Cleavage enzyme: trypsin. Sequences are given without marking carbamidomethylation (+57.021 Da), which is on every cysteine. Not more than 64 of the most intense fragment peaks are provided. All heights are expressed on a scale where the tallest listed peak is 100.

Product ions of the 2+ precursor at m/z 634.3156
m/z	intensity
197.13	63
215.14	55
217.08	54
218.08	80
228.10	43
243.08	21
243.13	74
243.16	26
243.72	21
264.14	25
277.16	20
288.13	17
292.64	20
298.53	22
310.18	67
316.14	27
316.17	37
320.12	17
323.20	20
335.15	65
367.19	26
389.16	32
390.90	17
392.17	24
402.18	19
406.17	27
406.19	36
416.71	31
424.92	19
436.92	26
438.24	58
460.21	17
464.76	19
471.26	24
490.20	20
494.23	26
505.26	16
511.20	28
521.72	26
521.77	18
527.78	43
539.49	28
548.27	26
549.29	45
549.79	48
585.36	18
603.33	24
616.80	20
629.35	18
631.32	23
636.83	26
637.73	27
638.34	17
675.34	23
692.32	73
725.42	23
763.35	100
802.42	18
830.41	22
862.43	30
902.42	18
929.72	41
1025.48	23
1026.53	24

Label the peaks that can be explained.
335.15	y2
763.35	y7
1025.48	y9
243.13	b2
406.19	b3
505.26	b4
215.14	a2

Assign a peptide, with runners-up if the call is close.
ELYVAAQGTCR
Confidence: 95%